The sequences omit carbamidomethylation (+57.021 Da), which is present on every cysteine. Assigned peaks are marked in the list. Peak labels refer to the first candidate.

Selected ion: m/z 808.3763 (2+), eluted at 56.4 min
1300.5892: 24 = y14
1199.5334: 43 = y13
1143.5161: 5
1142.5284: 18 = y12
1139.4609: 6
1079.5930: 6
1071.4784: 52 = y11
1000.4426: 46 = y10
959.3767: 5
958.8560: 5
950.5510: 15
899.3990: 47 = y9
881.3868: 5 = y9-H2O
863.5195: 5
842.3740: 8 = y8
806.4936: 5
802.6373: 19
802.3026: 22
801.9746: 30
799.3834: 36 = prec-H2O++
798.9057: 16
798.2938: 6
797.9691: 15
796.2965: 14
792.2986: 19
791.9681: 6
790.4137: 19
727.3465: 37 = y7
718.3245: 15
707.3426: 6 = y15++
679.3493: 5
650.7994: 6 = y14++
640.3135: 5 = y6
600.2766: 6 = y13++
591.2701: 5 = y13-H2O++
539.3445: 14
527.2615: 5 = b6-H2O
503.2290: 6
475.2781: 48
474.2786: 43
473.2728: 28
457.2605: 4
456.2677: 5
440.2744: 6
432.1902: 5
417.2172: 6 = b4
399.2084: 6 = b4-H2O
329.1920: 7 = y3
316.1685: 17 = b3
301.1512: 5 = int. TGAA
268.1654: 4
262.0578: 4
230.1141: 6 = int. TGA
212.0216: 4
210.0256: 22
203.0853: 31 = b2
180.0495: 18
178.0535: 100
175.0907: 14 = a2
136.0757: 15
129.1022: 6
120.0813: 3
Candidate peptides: {"MALTGAATGN(deam)SSSHGPR": "99%"}
Mods: deamidation on N10 | Chemical formula: C64H106N22O25S | Matched intensity: 44% | Backbone bonds with an ion: 11 of 16 | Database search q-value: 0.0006 | Source protein: Protein smoothened (smo, P91682) | Position in protein: 648-664 | Organism: Drosophila melanogaster

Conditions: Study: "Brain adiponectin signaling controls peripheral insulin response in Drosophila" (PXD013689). The sample material stems from Drosophila melanogaster. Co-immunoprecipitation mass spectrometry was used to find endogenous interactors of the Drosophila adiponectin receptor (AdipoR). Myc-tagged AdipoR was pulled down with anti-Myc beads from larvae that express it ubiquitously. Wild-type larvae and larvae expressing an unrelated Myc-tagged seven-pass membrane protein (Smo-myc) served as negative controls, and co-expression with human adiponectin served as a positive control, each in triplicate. Anti-Myc µMACS immunoprecipitation from whole larval lysate, SDS elution, trypsin digestion, nanoLC-MS/MS on EASY-nLC 1000 with Q Exactive Plus; Mascot/Proline identification, spectral-count quantification with an edgeR negative-binomial test. Conditions of this sample: material: whole larvae lysate; extract: anti-Myc immunoprecipitation. Proteins were proteolysed with trypsin.